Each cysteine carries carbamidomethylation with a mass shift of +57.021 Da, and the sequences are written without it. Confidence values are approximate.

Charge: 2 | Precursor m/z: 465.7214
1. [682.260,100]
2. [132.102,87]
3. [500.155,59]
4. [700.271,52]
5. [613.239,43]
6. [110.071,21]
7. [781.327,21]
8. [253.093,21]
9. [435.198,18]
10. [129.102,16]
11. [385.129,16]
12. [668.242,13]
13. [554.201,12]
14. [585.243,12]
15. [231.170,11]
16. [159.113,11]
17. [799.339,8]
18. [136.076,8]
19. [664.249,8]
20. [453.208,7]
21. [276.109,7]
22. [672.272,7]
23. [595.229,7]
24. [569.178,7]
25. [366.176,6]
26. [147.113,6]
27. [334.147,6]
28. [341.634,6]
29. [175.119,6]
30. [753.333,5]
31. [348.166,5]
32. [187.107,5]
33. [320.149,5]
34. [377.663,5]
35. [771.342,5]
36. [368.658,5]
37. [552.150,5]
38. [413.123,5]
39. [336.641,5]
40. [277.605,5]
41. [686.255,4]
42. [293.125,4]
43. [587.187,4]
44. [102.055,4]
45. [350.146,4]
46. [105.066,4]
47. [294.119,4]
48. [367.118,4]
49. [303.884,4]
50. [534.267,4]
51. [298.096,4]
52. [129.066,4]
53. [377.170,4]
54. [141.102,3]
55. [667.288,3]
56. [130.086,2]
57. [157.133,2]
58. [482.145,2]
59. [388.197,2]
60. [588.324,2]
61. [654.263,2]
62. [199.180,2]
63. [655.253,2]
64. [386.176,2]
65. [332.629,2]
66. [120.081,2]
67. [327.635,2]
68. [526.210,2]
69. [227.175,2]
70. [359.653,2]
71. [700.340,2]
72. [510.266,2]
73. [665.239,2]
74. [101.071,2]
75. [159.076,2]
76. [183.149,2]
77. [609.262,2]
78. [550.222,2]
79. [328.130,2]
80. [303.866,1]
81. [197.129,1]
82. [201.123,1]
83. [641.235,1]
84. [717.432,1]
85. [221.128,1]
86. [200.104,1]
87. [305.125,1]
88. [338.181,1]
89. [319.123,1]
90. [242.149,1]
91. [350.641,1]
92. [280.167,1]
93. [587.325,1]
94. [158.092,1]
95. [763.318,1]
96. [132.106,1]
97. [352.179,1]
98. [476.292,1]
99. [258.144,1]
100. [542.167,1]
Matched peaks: y1 = 132.102, y2 = 231.170, b3 = 385.129, b4 = 500.155, b5 = 613.239, b6 = 700.271, b6++ = 350.641, b7 = 799.339, b3-H2O = 367.118, b4-H2O = 482.145, b5-H2O = 595.229, b6-H2O = 682.260, b6-H2O++ = 341.634, b7-H2O = 781.327, a5 = 585.243, a6 = 672.272, a7 = 771.342, internal SV-CO = 159.113, internal SV = 187.107, internal LS = 201.123, internal HD = 253.093, internal CH = 298.096, internal HDL = 366.176, internal CHD = 413.123, internal HDLS = 453.208, internal CHDL = 526.210, imm. H = 110.071
Top candidate: SCHDLSVL
How sure: 0.98
Precursor error: +0.6 ppm; Precursor neutral mass: 929.428 Da

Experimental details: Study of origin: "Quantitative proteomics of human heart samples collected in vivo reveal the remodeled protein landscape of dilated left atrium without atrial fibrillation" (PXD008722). Source organism: Homo sapiens. Recorded for this sample: material: right atrium biopsy; clinical group: mitral valve regurgitation; fraction: 8. For digestion, trypsin was used. Instrument: Q Exactive (fragmentation by HCD).